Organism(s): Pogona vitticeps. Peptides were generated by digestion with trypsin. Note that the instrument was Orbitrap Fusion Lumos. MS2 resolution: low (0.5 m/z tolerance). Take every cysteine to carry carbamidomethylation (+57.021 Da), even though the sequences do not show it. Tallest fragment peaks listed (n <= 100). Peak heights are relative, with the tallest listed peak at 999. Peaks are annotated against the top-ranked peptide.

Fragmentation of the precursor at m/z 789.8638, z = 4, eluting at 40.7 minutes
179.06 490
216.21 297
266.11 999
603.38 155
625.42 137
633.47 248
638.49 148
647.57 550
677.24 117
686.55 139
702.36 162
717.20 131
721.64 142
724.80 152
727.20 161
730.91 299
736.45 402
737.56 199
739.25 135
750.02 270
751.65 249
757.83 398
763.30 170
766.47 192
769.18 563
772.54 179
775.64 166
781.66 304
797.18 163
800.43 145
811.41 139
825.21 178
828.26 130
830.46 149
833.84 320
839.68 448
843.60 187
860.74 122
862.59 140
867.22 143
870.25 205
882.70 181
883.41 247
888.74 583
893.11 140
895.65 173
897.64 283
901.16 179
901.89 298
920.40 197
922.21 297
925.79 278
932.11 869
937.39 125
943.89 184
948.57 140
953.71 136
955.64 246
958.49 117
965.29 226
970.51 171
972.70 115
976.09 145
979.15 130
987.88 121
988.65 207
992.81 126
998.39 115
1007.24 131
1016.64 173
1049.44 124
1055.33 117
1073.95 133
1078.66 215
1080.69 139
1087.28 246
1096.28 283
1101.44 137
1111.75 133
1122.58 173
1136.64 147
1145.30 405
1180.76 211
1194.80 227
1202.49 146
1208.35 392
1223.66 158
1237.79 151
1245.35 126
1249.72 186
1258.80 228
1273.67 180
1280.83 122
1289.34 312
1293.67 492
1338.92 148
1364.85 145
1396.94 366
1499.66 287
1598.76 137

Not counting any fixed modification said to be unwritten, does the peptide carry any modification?
Yes. To be listed: oxidation on M26.

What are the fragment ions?
179.06 = y(1) +C, 266.11 = y(2) +S, 870.25 = y(7), 833.84 = y(23)³⁺, 216.21 = b(2) +SQ, 1180.76 = b(12), 1293.67 = b(13) +I, 647.57 = b(13)²⁺, 1016.64 = b(20)²⁺, 1208.35 = b(24)²⁺, 1258.80 = b(25)²⁺ +T, 839.68 = b(25)³⁺, 1396.94 = b(27)²⁺ +M(ox)E, 888.74 = b(26)³⁺ or b(18)²⁺

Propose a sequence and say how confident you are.
SQSSNPGEAKHGIPEAADVRGTPQTM(ox)EVSC
Confidence: firm, 99%

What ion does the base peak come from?
The identity of the m/z 266.11 peak is y(2): the last 2 residues (SC), charge 1+.

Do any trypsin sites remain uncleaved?
2: after K10 and R20.

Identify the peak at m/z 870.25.
m/z 870.25 corresponds to y(7), i.e. the last 7 residues (QTMEVSC), charge 1+.

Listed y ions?
y1, y2, y7 and y23.